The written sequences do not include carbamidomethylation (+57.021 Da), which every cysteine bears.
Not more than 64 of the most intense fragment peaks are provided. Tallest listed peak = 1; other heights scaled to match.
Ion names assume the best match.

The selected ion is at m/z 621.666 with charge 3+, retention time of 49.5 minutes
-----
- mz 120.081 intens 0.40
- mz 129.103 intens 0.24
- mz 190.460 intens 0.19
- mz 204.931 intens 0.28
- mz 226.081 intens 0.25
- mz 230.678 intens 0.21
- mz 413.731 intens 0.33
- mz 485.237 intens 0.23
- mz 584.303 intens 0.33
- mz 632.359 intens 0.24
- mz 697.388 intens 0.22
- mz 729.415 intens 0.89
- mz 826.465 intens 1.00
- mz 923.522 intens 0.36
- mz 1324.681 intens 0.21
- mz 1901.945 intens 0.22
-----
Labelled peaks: 826.465 [y8] | 729.415 [y7] | 923.522 [y9] | 413.731 [y8^2] | 584.303 [b6] | 129.103 [y1-18] | 632.359 [y6] | 485.237 [internal QIEN] | 697.388 [b7]
Possible peptides:
- VPTASQIENPPPPLSSTK 0.90
Elemental formula: C82H135N21O28 | Calculated mass: 1861.9785 Da | Share of listed intensity explained: 69% | Bonds covered: 6 of 17 | Source protein: Eisosome core component (PIL1, A0A229XT98) | Residues: 12-29 | Species: Aspergillus fumigatus | Order not fixed by the main ion series: V1-Q6, E8-N9, P13-K18

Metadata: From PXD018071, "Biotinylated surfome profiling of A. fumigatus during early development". Source organism: Aspergillus fumigatus CEA10. Recorded for this sample: strain: CEA10; extract: SDS buffer extract. enzyme=trypsin. Instrument | Q Exactive HF.